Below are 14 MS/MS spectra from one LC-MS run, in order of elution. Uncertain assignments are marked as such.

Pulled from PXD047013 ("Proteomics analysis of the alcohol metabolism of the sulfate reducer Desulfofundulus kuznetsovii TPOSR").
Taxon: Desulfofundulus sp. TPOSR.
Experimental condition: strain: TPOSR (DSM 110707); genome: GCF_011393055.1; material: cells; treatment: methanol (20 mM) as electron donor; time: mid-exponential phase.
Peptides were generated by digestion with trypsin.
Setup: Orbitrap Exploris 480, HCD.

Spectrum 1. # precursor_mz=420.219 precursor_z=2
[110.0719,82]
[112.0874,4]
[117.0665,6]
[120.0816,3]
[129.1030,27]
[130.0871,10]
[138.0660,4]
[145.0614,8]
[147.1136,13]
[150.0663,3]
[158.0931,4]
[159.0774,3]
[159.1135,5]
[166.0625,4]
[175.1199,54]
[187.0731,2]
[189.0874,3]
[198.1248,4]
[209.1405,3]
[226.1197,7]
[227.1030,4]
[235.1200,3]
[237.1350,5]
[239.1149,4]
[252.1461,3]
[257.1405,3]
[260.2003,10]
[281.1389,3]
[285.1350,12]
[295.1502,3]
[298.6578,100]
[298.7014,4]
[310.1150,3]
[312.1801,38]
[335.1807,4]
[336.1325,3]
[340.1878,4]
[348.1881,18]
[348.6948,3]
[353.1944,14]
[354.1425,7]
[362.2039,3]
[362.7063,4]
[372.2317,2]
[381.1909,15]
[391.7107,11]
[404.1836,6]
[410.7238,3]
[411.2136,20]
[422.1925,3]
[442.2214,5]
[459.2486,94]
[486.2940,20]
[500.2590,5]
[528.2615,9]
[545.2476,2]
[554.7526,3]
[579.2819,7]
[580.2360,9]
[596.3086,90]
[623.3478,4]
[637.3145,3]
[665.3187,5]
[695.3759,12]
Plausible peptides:
1. GSVHFHR (prob. 0.99)
Precursor neutral mass: 838.423 Da
Termini: one end was not made by the enzyme
Order not fixed by the main ion series: none
Ion assignments: 110.0719 = imm. H | 112.0874 = imm. R-NH3 | 117.0665 = a2 | 120.0816 = imm. F | 145.0614 = b2 | 158.0931 = y1-NH3 | 175.1199 = y1 | 209.1405 = internal VH-CO | 226.1197 = b3-H2O | 237.1350 = internal VH | 257.1405 = internal HF-CO | 285.1350 = internal HF | 295.1502 = y2-NH3 | 298.6578 = y4 2+ | 312.1801 = y2 | 348.1881 = y5 2+ | 353.1944 = a4 | 381.1909 = b4 | 391.7107 = y6 2+ | 411.2136 = parent-H2O 2+ | 422.1925 = internal HFH | 442.2214 = y3-NH3 | 459.2486 = y3 | 528.2615 = b5 | 579.2819 = y4-NH3 | 596.3086 = y4 | 665.3187 = b6 | 695.3759 = y5

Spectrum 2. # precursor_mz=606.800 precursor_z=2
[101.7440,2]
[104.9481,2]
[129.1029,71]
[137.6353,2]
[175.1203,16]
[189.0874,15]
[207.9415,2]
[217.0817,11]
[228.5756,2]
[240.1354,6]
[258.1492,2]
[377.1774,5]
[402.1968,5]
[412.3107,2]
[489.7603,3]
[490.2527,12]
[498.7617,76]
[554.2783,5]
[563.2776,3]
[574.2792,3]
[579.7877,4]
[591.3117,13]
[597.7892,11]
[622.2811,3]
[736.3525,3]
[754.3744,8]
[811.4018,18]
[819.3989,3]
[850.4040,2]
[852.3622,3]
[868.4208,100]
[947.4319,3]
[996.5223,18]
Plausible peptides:
1. SEKGGYTLSDR (prob. 0.99)
Protein match: Tungstate transport system substrate-binding protein (SAMN02745219_01144, A0A1M6E8P0)
Residues: 201-211
Precursor neutral mass: 1211.585 Da
Termini: one end was not made by the enzyme
Order not fixed by the main ion series: S9-D10
Ion assignments: 175.1203 = y1 | 189.0874 = a2 | 217.0817 = b2 | 377.1774 = y3 | 402.1968 = b4 | 489.7603 = y9-H2O 2+ | 490.2527 = y4 | 498.7617 = y9 2+ | 554.2783 = y10-H2O 2+ | 563.2776 = y10 2+ | 574.2792 = y5-NH3 | 591.3117 = y5 | 597.7892 = parent-H2O 2+ | 622.2811 = b6 | 736.3525 = y6-H2O | 754.3744 = y6 | 811.4018 = y7 | 819.3989 = b8-NH3 | 850.4040 = y8-H2O | 868.4208 = y8 | 996.5223 = y9

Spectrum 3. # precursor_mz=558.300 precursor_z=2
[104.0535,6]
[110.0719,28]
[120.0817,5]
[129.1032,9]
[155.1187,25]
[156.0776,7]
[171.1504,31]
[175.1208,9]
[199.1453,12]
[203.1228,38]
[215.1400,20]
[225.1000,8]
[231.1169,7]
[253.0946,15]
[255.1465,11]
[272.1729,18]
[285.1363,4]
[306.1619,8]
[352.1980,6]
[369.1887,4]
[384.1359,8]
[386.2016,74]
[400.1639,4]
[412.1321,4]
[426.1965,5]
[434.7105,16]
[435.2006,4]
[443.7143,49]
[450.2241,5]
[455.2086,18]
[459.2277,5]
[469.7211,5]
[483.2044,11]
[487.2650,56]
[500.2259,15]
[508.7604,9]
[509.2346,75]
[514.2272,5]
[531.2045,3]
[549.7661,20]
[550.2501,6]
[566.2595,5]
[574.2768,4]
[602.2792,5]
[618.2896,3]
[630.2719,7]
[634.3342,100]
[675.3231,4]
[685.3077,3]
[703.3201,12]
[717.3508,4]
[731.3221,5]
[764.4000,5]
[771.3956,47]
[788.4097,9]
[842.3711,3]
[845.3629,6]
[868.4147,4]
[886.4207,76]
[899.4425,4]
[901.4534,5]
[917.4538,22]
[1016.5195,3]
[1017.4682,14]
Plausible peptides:
1. VVEGEHLHPV (prob. 0.60)
Precursor neutral mass: 1114.585 Da
Ion assignments: 110.0719 = imm. H | 171.1504 = a2 | 199.1453 = b2 | 215.1400 = y2 | 352.1980 = y3 | 450.2241 = y8-H2O 2+ | 459.2277 = y8 2+ | 508.7604 = y9 2+ | 764.4000 = b7 | 788.4097 = y7 | 899.4425 = y8-H2O | 901.4534 = b8 | 917.4538 = y8 | 1016.5195 = y9

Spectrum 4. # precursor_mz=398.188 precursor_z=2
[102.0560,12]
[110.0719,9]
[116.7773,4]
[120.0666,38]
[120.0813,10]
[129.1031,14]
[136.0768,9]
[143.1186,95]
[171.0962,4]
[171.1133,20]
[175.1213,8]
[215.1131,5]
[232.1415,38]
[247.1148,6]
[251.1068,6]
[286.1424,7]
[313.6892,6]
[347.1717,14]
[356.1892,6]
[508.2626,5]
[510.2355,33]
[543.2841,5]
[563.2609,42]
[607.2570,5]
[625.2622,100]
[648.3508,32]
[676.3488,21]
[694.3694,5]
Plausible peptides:
1. GLDYDGR (prob. 0.99)
Protein match: Hypoxanthine phosphoribosyltransferase (SAMN02745219_02441, A0A1M6IW22)
Residues: 156-162
Precursor neutral mass: 794.361 Da
Termini: one end was not made by the enzyme
Order not fixed by the main ion series: G1-L2
Ion assignments: 136.0768 = imm. Y | 143.1186 = a2 | 171.1133 = b2 | 175.1213 = y1 | 215.1131 = y2-NH3 | 232.1415 = y2 | 286.1424 = b3 | 347.1717 = y3 | 510.2355 = y4 | 607.2570 = y5-H2O | 625.2622 = y5

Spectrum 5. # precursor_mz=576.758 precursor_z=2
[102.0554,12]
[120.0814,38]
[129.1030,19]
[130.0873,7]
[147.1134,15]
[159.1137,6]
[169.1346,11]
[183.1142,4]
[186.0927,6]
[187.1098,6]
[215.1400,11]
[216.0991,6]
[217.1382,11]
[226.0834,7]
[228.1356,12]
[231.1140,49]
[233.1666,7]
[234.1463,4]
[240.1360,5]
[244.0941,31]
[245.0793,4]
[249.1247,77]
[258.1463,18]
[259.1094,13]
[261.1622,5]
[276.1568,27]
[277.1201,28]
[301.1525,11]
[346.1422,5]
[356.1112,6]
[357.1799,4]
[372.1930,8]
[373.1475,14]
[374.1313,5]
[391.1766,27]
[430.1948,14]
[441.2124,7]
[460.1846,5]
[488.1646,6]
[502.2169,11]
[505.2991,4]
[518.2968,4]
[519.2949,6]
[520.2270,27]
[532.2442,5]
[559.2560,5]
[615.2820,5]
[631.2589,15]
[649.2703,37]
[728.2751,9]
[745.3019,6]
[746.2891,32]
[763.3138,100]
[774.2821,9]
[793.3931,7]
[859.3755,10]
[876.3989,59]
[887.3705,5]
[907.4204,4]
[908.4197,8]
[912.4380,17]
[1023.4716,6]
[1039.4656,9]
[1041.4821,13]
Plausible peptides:
1. EFLNEEDEK (prob. 0.99)
Protein match: NAD(P)H-flavin reductase (SAMN02745219_00969, A0A1M6DM10)
Residues: 30-38
Precursor neutral mass: 1151.501 Da
Termini: one end was not made by the enzyme
Order not fixed by the main ion series: E6-D7
Ion assignments: 102.0554 = a1 | 120.0814 = imm. F | 129.1030 = y1-H2O | 130.0873 = y1-NH3 | 147.1134 = y1 | 216.0991 = internal NE-CO | 226.0834 = internal NE-H2O | 228.1356 = internal LN | 233.1666 = internal FL-CO | 244.0941 = internal NE | 245.0793 = internal ED | 249.1247 = a2 | 258.1463 = y2-H2O | 259.1094 = b2-H2O | 261.1622 = internal FL | 276.1568 = y2 | 277.1201 = b2 | 357.1799 = internal LNE | 372.1930 = b3-H2O | 488.1646 = internal NEED | 502.2169 = y4-H2O | 520.2270 = y4 | 615.2820 = b5-H2O | 631.2589 = y5-H2O | 649.2703 = y5 | 745.3019 = b6-NH3 | 746.2891 = y6-NH3 | 763.3138 = y6 | 859.3755 = y7-NH3 | 876.3989 = y7 | 1023.4716 = y8

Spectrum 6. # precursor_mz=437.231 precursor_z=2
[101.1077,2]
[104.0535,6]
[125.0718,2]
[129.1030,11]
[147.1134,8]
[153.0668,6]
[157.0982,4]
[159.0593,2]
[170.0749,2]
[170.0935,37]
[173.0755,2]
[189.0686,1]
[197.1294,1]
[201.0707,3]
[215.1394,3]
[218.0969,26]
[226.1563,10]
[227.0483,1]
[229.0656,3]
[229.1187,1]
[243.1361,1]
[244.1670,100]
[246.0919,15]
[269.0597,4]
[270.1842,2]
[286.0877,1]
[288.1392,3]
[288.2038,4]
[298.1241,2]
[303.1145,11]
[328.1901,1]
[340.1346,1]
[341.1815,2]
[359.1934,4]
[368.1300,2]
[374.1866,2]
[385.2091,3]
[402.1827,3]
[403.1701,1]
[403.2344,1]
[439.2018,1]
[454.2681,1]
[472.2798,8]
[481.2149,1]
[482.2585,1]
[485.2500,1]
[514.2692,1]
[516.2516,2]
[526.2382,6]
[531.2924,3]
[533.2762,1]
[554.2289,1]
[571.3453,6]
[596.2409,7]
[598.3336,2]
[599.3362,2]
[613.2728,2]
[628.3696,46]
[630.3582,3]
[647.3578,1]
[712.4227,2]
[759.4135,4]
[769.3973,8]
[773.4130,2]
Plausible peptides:
1. NMGVLDPK (prob. 0.99)
Protein match: Carbon monoxide dehydrogenase (SAMN02745219_00981, A0A1M6DNC7)
Residues: 268-275
Precursor neutral mass: 872.447 Da
Termini: one end was not made by the enzyme
Order not fixed by the main ion series: none
Ion assignments: 101.1077 = imm. K | 104.0535 = imm. M | 129.1030 = y1-H2O | 147.1134 = y1 | 157.0982 = internal GV | 189.0686 = internal MG | 218.0969 = a2 | 226.1563 = y2-H2O | 229.0656 = b2-NH3 | 229.1187 = internal LD | 244.1670 = y2 | 246.0919 = b2 | 270.1842 = internal GVL | 286.0877 = b3-NH3 | 288.1392 = internal MGV | 303.1145 = b3 | 328.1901 = internal VLD | 341.1815 = y3-H2O | 359.1934 = y3 | 374.1866 = a4 | 385.2091 = internal GVLD | 402.1827 = b4 | 454.2681 = y4-H2O | 472.2798 = y4 | 571.3453 = y5 | 613.2728 = b6-NH3 | 628.3696 = y6 | 759.4135 = y7

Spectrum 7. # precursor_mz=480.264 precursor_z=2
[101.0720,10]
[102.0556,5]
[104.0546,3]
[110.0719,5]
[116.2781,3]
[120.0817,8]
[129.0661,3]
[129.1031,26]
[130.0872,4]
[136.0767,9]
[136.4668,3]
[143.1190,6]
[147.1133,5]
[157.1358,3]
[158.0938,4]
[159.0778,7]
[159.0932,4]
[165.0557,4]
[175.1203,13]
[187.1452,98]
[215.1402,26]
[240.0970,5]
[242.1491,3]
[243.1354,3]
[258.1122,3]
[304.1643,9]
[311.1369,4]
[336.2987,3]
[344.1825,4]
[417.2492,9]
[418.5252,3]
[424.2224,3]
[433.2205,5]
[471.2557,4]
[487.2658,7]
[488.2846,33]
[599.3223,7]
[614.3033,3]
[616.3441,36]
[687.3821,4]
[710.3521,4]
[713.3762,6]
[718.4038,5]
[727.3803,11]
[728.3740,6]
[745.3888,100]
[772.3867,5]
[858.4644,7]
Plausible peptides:
1. TLEQAIER (prob. 0.75)
2. TIEQAIER (prob. 0.20)
Leucine and isoleucine cannot be told apart here.
Precursor neutral mass: 958.513 Da
Ion assignments (best match): 101.0720 = imm. Q | 102.0556 = imm. E | 158.0938 = y1-NH3 | 175.1203 = y1 | 187.1452 = a2 | 215.1402 = b2 | 240.0970 = internal EQ-H2O | 243.1354 = internal LE | 258.1122 = internal EQ | 304.1643 = y2 | 344.1825 = b3 | 417.2492 = y3 | 471.2557 = parent-H2O 2+ | 488.2846 = y4 | 599.3223 = y5-NH3 | 616.3441 = y5 | 727.3803 = y6-H2O | 728.3740 = y6-NH3 | 745.3888 = y6 | 858.4644 = y7

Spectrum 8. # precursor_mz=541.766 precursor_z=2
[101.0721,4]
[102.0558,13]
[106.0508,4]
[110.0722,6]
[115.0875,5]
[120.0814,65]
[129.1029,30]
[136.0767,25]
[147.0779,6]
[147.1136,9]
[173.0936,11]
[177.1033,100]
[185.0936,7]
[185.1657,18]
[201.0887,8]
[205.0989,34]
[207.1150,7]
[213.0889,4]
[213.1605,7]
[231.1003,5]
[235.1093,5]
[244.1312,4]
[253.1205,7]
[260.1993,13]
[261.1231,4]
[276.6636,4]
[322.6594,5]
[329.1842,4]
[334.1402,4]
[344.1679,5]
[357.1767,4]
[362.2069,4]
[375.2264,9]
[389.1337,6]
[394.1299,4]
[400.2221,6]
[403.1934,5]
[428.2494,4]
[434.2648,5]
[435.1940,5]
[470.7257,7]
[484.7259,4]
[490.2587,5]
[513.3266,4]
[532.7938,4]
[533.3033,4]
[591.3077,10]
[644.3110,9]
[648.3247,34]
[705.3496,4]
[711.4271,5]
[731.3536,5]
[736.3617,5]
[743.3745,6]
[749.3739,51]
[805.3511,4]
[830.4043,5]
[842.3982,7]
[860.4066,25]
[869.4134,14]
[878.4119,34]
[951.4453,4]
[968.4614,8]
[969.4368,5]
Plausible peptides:
1. AEKAPM[+15.9949]VSFS (prob. 0.90)
Precursor neutral mass: 1081.517 Da
Termini: one end was not made by the enzyme
Order not fixed by the main ion series: A1-E2, P5-M6
Ion assignments: 102.0558 = imm. E | 106.0508 = y1 | 120.0814 = imm. F | 173.0936 = a2 | 201.0887 = b2 | 235.1093 = y2-H2O | 253.1205 = y2 | 322.6594 = b6 2+ | 329.1842 = b3 | 400.2221 = b4 | 644.3110 = b6 | 743.3745 = b7 | 830.4043 = b8

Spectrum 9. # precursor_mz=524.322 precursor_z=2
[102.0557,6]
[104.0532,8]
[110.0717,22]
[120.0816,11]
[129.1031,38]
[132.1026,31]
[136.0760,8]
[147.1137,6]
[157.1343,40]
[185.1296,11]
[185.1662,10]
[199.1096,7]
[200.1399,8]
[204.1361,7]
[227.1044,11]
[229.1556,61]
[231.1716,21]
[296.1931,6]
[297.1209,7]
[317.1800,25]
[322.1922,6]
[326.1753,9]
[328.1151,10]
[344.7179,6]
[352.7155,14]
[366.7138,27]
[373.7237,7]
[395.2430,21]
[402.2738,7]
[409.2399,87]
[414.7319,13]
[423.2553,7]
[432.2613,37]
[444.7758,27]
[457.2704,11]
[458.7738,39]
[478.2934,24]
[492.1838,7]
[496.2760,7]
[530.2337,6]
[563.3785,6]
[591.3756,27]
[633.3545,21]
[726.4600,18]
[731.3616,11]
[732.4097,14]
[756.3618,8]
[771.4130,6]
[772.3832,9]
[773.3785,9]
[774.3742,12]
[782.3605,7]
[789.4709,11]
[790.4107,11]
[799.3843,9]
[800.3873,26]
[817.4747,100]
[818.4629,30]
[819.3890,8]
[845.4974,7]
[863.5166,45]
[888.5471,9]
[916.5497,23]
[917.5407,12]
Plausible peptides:
1. ALHRLPEVL (prob. 0.99)
Precursor neutral mass: 1046.629 Da
Termini: one end was not made by the enzyme
Order not fixed by the main ion series: A1-L2
Ion assignments: 102.0557 = imm. E | 110.0717 = imm. H | 132.1026 = y1 | 157.1343 = a2 | 185.1296 = b2 | 199.1096 = internal PE-CO | 227.1044 = internal PE | 231.1716 = y2 | 296.1931 = b5 2+ | 322.1922 = b3 | 326.1753 = internal PEV | 344.7179 = b6 2+ | 409.2399 = b7 2+ | 423.2553 = y7-H2O 2+ | 432.2613 = y7 2+ | 457.2704 = y4 | 458.7738 = b8 2+ | 478.2934 = b4 | 563.3785 = a5 | 591.3756 = b5 | 726.4600 = y6 | 817.4747 = b7 | 845.4974 = y7-H2O | 863.5166 = y7 | 888.5471 = a8 | 916.5497 = b8

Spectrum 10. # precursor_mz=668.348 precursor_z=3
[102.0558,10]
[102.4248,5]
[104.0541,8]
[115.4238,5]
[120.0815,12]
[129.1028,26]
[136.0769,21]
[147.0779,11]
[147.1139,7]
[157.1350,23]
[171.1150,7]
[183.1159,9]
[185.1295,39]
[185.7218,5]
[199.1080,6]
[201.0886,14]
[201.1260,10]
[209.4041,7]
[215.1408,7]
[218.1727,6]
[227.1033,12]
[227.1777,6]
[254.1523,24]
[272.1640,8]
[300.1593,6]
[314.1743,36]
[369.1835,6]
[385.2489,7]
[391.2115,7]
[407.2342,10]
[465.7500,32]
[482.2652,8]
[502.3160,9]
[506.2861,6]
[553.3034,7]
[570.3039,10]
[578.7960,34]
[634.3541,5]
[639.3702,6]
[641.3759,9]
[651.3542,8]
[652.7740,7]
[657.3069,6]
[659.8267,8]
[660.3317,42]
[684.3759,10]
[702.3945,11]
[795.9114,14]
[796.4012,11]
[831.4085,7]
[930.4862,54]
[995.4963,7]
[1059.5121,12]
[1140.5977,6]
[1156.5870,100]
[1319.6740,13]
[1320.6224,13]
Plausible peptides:
1. IAEVGTLYPEPMAEAQKR (prob. 0.99)
Protein match: Nicotinate-nucleotide--dimethylbenzimidazole phosphoribosyltransferase (cobT, A0A1M6EZJ1)
Residues: 7-24
Precursor neutral mass: 2002.022 Da
Termini: one end was not made by the enzyme
Order not fixed by the main ion series: I1-A2, G5-L7, P9-E10, P11-M12, A13-E14, A15-R18
Ion assignments: 102.0558 = imm. E | 104.0541 = imm. M | 136.0769 = imm. Y | 157.1350 = a2 | 185.1295 = b2 | 199.1080 = internal PE-CO | 201.0886 = internal AE | 215.1408 = internal TL | 227.1033 = internal PE | 254.1523 = internal GTL-H2O | 272.1640 = internal GTL | 300.1593 = internal AEV | 314.1743 = b3 | 465.7500 = y8 2+ | 502.3160 = y4 | 553.3034 = b6-H2O | 578.7960 = y10 2+ | 660.3317 = y11 2+ | 684.3759 = y6-H2O | 702.3945 = y6 | 795.9114 = y14 2+ | 930.4862 = y8 | 1156.5870 = y10 | 1319.6740 = y11

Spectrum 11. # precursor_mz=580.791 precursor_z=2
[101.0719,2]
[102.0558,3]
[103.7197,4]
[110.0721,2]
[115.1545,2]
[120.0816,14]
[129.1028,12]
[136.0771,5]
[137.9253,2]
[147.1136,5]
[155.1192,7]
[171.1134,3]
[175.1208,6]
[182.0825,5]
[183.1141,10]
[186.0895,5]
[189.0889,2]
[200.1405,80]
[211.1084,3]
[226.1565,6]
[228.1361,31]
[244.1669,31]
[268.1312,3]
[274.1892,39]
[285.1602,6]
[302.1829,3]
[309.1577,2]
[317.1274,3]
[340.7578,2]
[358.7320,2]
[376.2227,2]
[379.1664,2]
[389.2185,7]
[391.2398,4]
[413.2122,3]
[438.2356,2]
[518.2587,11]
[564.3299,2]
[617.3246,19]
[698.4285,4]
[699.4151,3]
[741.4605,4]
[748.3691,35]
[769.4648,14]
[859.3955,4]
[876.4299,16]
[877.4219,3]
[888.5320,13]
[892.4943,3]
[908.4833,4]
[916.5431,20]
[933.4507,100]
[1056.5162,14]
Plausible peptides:
1. NLGQMVEDVR (prob. 0.90)
Protein match: 2-oxoglutarate ferredoxin oxidoreductase subunit alpha (SAMN02745219_02230, A0A1M6I7F4)
Residues: 306-315
Precursor neutral mass: 1159.567 Da
Termini: one end was not made by the enzyme
Order not fixed by the main ion series: N1-L2
Ion assignments: 101.0719 = imm. Q | 102.0558 = imm. E | 171.1134 = internal LG | 175.1208 = y1 | 186.0895 = internal GQ | 200.1405 = a2 | 211.1084 = b2-NH3 | 228.1361 = b2 | 268.1312 = b3-NH3 | 274.1892 = y2 | 285.1602 = b3 | 317.1274 = internal GQM | 389.2185 = y3 | 413.2122 = b4 | 518.2587 = y4 | 617.3246 = y5 | 748.3691 = y6 | 859.3955 = y7-NH3 | 876.4299 = y7 | 933.4507 = y8

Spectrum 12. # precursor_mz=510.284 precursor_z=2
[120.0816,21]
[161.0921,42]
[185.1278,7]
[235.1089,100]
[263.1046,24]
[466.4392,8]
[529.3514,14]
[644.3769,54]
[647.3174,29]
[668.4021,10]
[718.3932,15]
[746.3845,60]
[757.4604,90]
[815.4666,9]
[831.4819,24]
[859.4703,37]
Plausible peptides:
1. DFIDRVIAA (prob. 0.99)
Protein match: DctP family TRAP transporter solute-binding subunit (GFC01_00345, A0A6N7IM54)
Residues: 354-362
Precursor neutral mass: 1018.553 Da
Termini: one end was not made by the enzyme
Order not fixed by the main ion series: D1-F2
Ion assignments: 120.0816 = imm. F | 161.0921 = y2 | 185.1278 = internal IA | 235.1089 = a2 | 263.1046 = b2 | 529.3514 = y5 | 644.3769 = y6 | 647.3174 = b5 | 718.3932 = a6 | 746.3845 = b6 | 757.4604 = y7 | 831.4819 = a7 | 859.4703 = b7

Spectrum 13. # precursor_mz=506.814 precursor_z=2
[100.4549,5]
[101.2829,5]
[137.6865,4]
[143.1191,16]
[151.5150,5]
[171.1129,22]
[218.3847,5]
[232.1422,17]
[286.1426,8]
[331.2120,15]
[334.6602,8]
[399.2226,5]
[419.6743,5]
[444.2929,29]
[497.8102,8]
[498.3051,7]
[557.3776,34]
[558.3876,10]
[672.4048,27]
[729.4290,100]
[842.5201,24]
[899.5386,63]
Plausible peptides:
1. LGLGDLLVGR (prob. 0.99)
Protein match: Adenylyltransferase and sulfurtransferase (SAMN02745219_01161, A0A1M6EAI1)
Residues: 213-222
Precursor neutral mass: 1011.613 Da
Termini: one end was not made by the enzyme
Order not fixed by the main ion series: G9-R10
Ion assignments: 143.1191 = a2 | 171.1129 = b2 | 232.1422 = y2 | 286.1426 = internal LGD | 331.2120 = y3 | 399.2226 = internal LGDL | 444.2929 = y4 | 497.8102 = parent-H2O 2+ | 498.3051 = parent-NH3 2+ | 557.3776 = y5 | 672.4048 = y6 | 729.4290 = y7 | 842.5201 = y8 | 899.5386 = y9

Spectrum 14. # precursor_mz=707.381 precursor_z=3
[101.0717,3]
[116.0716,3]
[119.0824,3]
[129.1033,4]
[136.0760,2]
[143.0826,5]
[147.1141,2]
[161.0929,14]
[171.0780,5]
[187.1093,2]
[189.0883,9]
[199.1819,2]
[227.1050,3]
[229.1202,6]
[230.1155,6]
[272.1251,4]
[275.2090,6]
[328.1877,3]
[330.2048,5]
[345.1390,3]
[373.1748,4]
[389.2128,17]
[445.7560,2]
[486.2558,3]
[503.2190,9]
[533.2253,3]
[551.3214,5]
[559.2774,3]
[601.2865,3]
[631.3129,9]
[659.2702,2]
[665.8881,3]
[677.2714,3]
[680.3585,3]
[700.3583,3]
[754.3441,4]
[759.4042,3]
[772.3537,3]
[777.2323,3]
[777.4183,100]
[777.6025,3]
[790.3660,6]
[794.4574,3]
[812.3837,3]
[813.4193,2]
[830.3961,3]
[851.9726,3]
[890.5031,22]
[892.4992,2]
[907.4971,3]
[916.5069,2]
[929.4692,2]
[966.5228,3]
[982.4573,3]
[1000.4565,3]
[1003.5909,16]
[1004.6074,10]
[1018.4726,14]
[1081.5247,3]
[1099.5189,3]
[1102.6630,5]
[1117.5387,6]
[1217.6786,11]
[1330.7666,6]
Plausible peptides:
1. TSTQDSGLLDVLIPEFEKK (prob. 0.99)
Protein match: Tungstate transport system substrate-binding protein (SAMN02745219_01144, A0A1M6E8P0)
Residues: 52-70
Precursor neutral mass: 2119.121 Da
Termini: one end was not made by the enzyme
Order not fixed by the main ion series: T1-S2, T3-Q4, S6-G7, F16-E17
Ion assignments: 101.0717 = imm. Q | 129.1033 = y1-H2O | 147.1141 = y1 | 161.0929 = a2 | 171.0780 = b2-H2O | 189.0883 = b2 | 227.1050 = internal PE | 229.1202 = internal LD | 230.1155 = internal TQ | 272.1251 = b3-H2O | 275.2090 = y2 | 328.1877 = internal LDV | 373.1748 = internal DSGL | 389.2128 = y6 2+ | 445.7560 = y7 2+ | 503.2190 = internal PEFE | 533.2253 = b5 | 551.3214 = y4 | 631.3129 = internal PEFEK | 659.2702 = b7-H2O | 665.8881 = y11 2+ | 677.2714 = b7 | 680.3585 = y5 | 759.4042 = y6-H2O | 772.3537 = b8-H2O | 777.4183 = y6 | 790.3660 = b8 | 794.4574 = y14 2+ | 851.9726 = y15 2+ | 890.5031 = y7 | 907.4971 = y16-NH3 2+ | 966.5228 = y17 2+ | 1000.4565 = b10-H2O | 1003.5909 = y8 | 1018.4726 = b10 | 1102.6630 = y9 | 1117.5387 = b11 | 1217.6786 = y10 | 1330.7666 = y11